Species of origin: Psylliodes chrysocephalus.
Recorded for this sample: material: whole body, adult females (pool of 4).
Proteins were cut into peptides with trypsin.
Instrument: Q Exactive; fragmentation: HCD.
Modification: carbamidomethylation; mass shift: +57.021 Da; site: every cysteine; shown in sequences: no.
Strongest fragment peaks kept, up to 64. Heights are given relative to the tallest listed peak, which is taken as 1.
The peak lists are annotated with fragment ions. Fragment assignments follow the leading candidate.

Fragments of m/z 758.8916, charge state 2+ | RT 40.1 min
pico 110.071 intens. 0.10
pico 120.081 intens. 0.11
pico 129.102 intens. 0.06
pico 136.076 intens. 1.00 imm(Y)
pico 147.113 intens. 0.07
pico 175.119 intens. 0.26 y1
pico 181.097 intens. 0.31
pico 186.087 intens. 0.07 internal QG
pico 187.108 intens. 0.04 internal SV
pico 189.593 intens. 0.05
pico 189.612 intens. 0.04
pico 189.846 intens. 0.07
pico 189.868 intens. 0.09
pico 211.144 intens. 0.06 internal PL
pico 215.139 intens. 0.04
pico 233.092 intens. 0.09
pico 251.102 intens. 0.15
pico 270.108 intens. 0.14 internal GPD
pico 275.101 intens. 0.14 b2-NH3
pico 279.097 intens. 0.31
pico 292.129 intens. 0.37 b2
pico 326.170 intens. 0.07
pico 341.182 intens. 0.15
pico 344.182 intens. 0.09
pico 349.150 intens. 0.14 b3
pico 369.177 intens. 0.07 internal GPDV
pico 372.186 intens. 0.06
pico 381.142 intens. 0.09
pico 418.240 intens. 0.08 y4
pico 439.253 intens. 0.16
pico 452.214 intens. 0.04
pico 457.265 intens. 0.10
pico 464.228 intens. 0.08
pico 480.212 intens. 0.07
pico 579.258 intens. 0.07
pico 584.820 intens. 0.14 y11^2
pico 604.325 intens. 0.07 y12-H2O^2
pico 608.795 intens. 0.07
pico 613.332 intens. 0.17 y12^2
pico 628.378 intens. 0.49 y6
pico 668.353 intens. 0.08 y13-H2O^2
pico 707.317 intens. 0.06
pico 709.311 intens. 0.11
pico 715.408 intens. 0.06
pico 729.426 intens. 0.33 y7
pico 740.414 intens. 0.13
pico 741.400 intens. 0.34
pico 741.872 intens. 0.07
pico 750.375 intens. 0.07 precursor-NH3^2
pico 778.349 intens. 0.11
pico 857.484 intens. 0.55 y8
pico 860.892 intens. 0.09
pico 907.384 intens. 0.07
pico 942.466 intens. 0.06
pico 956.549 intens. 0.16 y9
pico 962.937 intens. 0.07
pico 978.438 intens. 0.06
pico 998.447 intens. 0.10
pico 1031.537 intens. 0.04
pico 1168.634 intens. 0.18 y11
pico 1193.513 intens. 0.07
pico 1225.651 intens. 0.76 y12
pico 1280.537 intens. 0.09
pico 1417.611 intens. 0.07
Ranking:
- YQGPDVQTPLGSVR, 99%
Molecular formula: C66H105N19O22
Error: +0.3 ppm
Share of listed intensity explained: 56%
Bonds covered: 8 of 13
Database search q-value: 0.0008
Species: Psylliodes chrysocephalus
Precursor neutral mass: 1515.769 Da